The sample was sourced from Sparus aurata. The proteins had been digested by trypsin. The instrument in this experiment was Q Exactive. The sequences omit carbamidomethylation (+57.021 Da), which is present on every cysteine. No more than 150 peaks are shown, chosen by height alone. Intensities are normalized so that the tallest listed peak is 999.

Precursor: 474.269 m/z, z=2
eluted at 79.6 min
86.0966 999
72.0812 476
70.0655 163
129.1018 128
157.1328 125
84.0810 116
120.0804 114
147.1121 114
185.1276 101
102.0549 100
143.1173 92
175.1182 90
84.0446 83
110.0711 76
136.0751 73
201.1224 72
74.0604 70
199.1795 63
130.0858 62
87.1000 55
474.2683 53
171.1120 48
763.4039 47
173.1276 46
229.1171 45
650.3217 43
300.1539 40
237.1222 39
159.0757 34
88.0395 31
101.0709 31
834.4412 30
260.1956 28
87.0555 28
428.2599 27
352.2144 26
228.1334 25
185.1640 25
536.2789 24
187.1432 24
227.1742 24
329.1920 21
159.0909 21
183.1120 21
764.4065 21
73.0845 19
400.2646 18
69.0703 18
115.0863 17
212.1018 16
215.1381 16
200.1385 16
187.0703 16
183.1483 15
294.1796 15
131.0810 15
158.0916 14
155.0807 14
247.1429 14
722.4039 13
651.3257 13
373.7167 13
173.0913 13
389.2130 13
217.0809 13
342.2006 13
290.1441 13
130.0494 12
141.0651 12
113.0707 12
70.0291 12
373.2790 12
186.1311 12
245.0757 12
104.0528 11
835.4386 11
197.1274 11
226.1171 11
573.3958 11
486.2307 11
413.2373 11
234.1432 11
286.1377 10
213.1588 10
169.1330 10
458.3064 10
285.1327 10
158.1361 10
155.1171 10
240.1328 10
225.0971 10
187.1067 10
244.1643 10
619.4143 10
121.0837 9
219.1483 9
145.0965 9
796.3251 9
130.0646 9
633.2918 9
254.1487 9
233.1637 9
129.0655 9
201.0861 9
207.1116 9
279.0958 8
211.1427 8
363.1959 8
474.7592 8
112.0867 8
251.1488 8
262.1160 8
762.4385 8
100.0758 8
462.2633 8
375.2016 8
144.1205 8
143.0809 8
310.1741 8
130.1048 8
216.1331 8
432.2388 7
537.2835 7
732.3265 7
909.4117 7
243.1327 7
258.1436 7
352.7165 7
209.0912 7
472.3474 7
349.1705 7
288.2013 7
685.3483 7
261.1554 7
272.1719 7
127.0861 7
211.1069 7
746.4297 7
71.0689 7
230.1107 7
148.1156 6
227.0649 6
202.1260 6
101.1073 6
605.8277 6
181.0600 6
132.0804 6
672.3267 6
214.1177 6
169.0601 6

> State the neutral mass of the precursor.
First m/z − 1.00728, then × 2: 946.523 Da.

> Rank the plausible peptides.
1) IALNFVDR, 99%

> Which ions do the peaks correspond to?
- imm(V), 72.0812
- imm(V)+i, 73.0845
- imm(L/I), 86.0966
- imm(N), 87.0555
- imm(L/I)+i, 87.1000
- imm(D), 88.0395
- imm(R-NH3), 112.0867
- imm(F), 120.0804
- imm(F)+i, 121.0837
- a(2), 157.1328
- y(1)-NH3, 158.0916
- a(2)+i, 158.1361
- y(1), 175.1182
- b(2), 185.1276
- b(2)+i, 186.1311
- LN-CO internal, 200.1385
- FV-CO internal, 219.1483
- LN internal, 228.1334
- FV internal, 247.1429
- NF internal, 262.1160
- y(2), 290.1441
- LNF internal, 375.2016
- y(3), 389.2130
- p(2+), 474.2683
- y(4), 536.2789
- y(4)+i, 537.2835
- y(5)-NH3, 633.2918
- y(5), 650.3217
- y(5)+i, 651.3257
- y(6), 763.4039
- y(6)+i, 764.4065
- y(7), 834.4412
- y(7)+i, 835.4386

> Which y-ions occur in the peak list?
y1, y2, y3, y4, y5, y6 and y7.

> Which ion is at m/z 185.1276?
The ion observed at m/z 185.1276 is b(2). It represents the first 2 residues (IA), charge 1+.

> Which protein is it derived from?
LIM domain containing preferred translocation partner in lipoma (LPP, A0A671UR65), residues 591 to 598.